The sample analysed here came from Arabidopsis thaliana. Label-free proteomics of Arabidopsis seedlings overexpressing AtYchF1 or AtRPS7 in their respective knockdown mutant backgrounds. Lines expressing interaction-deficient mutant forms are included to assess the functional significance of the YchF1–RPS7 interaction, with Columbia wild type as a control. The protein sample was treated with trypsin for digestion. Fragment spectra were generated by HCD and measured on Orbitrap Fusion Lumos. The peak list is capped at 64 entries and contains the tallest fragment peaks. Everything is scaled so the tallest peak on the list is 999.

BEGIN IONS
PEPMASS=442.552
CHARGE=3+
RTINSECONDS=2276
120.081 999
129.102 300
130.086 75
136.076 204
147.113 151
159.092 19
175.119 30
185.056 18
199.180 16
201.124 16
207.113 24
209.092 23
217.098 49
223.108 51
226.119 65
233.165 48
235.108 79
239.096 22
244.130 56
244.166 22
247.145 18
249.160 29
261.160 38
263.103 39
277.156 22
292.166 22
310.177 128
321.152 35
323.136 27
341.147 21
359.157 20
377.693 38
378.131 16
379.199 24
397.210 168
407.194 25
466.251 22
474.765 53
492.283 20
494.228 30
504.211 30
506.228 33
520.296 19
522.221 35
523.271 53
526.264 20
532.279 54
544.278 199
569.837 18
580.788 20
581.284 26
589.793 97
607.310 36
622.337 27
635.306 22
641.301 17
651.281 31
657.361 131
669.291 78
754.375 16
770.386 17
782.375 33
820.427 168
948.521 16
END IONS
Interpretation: FDDKYLFSYK [0.99]
Elemental formula: C65H88N12O18 | Explained intensity: 83% | Bonds covered: 9 of 9 | Precursor neutral mass: 1324.634 Da | Specificity: one end was not made by the enzyme | Stretches of unproven order: none
Identified fragments: y1 +K = 147.11, y2 +Y = 310.18, y3 +S = 397.21, y4 +F = 544.28, y5 +L = 657.36, y6 +Y = 820.43, y7 +K = 948.52, y7++ = 474.77, y8++ +D = 532.28, y9++ +D = 589.79, b2 +FD = 263.10, b3 +D = 378.13, b4 +K = 506.23, b5 +Y = 669.29, b6 +L = 782.38, y1-H2O = 129.10, y1-NH3 = 130.09, y2-H2O = 292.17, y3-H2O = 379.20, y4-H2O = 526.26, y7-NH3++ = 466.25, y8-H2O++ = 523.27, y9-H2O++ = 580.79, y9-NH3++ = 581.28, b5-H2O = 651.28, a2 = 235.11, a6 = 754.38, int LF-CO = 233.17, int DK = 244.13, int YL-CO = 249.16, int LF = 261.16, int YL = 277.16, int DDK = 359.16, int DKY = 407.19, int DDKY = 522.22, imm. F = 120.08, imm. Y = 136.08